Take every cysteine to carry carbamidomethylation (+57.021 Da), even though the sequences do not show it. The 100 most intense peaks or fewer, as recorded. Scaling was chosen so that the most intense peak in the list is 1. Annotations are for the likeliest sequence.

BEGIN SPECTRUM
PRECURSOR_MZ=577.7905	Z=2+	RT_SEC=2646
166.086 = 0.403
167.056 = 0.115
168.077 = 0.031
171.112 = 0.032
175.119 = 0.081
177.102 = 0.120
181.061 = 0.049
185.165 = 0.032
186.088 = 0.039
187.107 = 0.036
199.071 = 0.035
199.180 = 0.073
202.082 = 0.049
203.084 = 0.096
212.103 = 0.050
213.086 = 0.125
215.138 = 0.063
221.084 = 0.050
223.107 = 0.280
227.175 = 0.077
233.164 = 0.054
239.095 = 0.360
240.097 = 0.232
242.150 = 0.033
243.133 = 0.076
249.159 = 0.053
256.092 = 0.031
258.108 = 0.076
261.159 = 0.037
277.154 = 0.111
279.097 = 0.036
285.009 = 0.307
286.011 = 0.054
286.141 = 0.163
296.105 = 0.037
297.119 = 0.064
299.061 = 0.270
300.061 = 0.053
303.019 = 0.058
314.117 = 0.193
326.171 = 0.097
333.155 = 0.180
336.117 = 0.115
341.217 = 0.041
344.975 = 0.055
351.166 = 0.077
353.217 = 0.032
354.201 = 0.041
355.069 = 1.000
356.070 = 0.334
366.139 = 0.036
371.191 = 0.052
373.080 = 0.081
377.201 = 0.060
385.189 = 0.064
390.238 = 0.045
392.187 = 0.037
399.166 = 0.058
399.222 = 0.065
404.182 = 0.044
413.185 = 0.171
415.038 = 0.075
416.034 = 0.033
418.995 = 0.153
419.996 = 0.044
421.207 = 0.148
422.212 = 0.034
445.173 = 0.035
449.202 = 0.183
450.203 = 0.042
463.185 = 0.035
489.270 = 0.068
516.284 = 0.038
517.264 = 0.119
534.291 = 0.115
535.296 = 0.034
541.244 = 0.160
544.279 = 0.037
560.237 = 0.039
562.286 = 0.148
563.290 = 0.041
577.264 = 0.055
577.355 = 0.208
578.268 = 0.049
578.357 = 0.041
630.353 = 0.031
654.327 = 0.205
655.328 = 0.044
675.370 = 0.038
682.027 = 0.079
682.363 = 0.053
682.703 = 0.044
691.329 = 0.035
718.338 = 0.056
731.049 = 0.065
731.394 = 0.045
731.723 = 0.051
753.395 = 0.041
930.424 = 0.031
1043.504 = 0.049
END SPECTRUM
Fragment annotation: 166.086 y1+ +F | 223.107 y2+ +G | 351.166 y3+ +Q | 171.112 b2+ +LG | 286.141 b3+ +D | 449.202 b4+ +Y | 562.286 b5+ +L | 675.370 b6+ +L | 333.155 y3-H2O+ | 463.185 y4-NH3+ | 544.279 b5-H2O+ | 421.207 a4+ | 534.291 a5+ | 422.212 a4+ iso1 | 450.203 b4+ iso1 | 535.296 a5+ iso1 | 563.290 b5+ iso1
Matches:
1. LGDYLLEQGF	0.99
Molecular formula: C54H79N11O17 | Calculated mass: 1153.5655 Da | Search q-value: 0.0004 | Neutral mass: 1153.566 Da | Order taken from the database: L1-G2

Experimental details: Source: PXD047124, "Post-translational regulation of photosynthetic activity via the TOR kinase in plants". The sample material stems from Nicotiana benthamiana. Sample details: material: leaf; treatment: AZD-8055 (TOR inhibitor); dose: 10 µM. Peptides were generated by digestion with trypsin. Acquisition details: instrument Q Exactive, fragmentation HCD.